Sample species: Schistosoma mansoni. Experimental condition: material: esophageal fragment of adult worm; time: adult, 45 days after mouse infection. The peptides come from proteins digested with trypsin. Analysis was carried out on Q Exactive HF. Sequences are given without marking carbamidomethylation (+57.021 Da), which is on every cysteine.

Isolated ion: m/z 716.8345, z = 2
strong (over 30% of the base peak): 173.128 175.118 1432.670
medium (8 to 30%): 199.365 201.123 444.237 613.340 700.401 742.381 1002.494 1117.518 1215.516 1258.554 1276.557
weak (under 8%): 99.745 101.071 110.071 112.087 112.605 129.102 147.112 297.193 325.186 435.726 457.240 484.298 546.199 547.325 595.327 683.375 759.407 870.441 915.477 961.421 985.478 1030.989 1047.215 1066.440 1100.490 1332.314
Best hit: SIDDDQEEAVRR
Confidence: 99%
Modifications: none
Calculated mass: 1431.6590 Da
Precursor error: -3.2 ppm
Bond coverage: 6 of 11
Assigned peaks: imm(Q) (101.071) | imm(R-NH3) (112.087) | a2 (173.128) | y1 (175.118) | b2 (201.123) | y7-NH3 2+ (435.726) | y7 2+ (444.237) | y4-NH3 (484.298) | b5 (546.199) | y5-NH3 (613.340) | y6-NH3 (742.381) | y6 (759.407) | y7-NH3 (870.441) | y8 (1002.494) | y9-NH3 (1100.490) | y9 (1117.518) | y10-NH3 (1215.516) | b11 (1258.554) | precursor (1432.670)